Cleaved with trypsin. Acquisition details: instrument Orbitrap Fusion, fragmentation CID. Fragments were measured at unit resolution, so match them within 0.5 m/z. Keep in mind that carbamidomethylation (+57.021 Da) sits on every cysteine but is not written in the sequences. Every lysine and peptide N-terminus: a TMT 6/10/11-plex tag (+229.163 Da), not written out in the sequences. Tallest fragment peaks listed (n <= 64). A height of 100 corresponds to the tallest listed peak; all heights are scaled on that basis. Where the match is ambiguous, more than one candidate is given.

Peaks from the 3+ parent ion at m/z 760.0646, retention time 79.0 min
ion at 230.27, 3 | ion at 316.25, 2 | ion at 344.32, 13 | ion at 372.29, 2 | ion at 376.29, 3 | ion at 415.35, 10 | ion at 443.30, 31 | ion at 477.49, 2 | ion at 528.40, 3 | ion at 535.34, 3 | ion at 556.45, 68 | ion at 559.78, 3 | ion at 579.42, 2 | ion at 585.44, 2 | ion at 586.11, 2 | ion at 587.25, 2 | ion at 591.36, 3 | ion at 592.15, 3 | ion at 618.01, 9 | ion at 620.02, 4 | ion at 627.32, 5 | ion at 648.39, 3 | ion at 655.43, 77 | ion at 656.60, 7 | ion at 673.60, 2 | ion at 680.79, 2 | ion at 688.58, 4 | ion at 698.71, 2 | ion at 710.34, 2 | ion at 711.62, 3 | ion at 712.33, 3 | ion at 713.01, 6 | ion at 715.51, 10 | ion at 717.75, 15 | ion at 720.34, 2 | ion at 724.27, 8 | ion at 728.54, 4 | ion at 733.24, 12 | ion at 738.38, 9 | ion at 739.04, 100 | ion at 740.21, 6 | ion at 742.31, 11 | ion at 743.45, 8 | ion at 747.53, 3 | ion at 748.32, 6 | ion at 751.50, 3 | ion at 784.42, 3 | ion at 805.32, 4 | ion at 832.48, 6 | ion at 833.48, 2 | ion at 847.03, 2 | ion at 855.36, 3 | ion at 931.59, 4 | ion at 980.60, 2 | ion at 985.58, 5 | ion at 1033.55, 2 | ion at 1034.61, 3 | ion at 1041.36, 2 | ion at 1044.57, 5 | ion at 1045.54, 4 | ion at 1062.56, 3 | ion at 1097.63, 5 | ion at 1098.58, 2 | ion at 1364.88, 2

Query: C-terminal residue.
Lysine, symbol K.

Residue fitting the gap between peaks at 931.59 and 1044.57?
Gap 112.98: leucine or isoleucine (L/I), residue mass 113.08.

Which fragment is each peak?
y1	376.29
b8^2+	591.36
y9^2+	618.01
b9^2+	620.02
b10^2+	648.39
b11^2+	712.33
y11^2+	724.27
b12-H2O^2+	739.04
y4	784.42
b5	832.48
b5 isotope	833.48
y5	855.36
b6	931.59
b7	1044.57
b7 isotope	1045.54
y8	1097.63
y8 isotope	1098.58

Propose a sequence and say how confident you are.
QM[Oxidation]IVDVIHGGQACM[Oxidation]TK
Confidence in the match: high, 99%

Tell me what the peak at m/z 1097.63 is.
m/z 1097.63 is assigned as y8, that is, the last 8 residues (GGQACMTK), charge 1+.

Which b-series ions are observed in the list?
b5, b6, b7, b8, b9, b10 and b11.

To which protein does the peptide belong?
40S ribosomal protein S24 (PAPYR_10156, A0ABQ8UAR0), residues 45 to 60.

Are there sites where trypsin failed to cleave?
The peptide contains none.